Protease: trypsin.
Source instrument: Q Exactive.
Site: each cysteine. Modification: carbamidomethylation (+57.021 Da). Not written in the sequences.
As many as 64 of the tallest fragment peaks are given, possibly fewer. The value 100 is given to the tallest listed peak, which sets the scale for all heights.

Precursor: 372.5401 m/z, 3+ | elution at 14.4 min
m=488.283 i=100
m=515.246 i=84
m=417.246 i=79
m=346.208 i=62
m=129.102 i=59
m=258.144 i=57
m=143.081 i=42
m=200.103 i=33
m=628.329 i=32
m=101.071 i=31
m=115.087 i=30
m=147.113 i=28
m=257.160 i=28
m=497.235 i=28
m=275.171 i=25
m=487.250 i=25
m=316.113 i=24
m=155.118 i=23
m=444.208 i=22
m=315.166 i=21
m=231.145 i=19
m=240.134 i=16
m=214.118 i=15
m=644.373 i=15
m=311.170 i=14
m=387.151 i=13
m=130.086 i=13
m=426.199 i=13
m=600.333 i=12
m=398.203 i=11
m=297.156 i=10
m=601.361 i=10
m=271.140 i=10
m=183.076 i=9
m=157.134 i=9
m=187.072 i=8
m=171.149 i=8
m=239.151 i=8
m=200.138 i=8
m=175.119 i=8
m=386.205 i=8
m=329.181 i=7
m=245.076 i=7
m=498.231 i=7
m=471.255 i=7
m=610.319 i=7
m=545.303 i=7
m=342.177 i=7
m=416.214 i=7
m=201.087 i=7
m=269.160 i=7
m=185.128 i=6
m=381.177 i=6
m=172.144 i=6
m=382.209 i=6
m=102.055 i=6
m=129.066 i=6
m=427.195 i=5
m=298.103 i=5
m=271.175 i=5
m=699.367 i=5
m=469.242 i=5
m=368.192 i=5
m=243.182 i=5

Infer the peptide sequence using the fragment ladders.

Precursor m/z = 372.5401, charge = 3+, neutral mass = 1114.598 Da.

y ions read from the C-terminal end; the starting point is water plus a proton (19.018):
y1 147.113: +128.095 = K
y2 275.171: +128.058 = Q
y3 346.208: +71.037 = A
y4 417.246: +71.038 = A
y5 488.283: +71.037 = A
y6 601.361: +113.078 = L/I
Delta (MH+ - last y): 514.24 = residues left unassigned

The b series is read from the N-terminus and starts from a proton (1.007):
b2 200.138: +199.131 = a gap consistent with A + K
b3 315.166: +115.028 = D
b4 444.208: +129.042 = E
b5 515.246: +71.038 = A
b6 628.329: +113.083 = L/I
b7 699.367: +71.038 = A

The steps fix <gap 199.131>DEALAAAQK, where a mass stands for residues that they leave open. Read L as L or I.

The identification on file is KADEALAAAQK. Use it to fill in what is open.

199.131: KA, 199.132 by calculation
The peptide's calculated mass is 1114.598 Da.

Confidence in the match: 99%
Assigned peaks:
  101.071 Imm-Q
  102.055 Imm-E
  115.087 internal AA-CO
  129.102 y1-H2O
  130.086 y1-NH3
  143.081 internal AA
  147.113 y1
  157.134 internal AL-CO
  172.144 a2
  183.076 internal EA-H2O
  185.128 internal AL
  187.072 internal AD
  200.103 internal AQ
  200.138 b2
  201.087 internal EA
  214.118 internal AAA
  245.076 internal DE
  257.160 y2-H2O
  258.144 y2-NH3
  271.140 internal AAQ
  275.171 y2
  297.156 b3-H2O
  298.103 internal ADE-H2O
  315.166 b3
  316.113 internal ADE
  329.181 y3-NH3
  342.177 internal AAAQ
  346.208 y3
  387.151 internal ADEA
  416.214 a4
  417.246 y4
  426.199 b4-H2O
  444.208 b4
  471.255 y5-NH3
  487.250 a5
  488.283 y5
  497.235 b5-H2O
  515.246 b5
  600.333 a6
  601.361 y6
  610.319 b6-H2O
  628.329 b6
  699.367 b7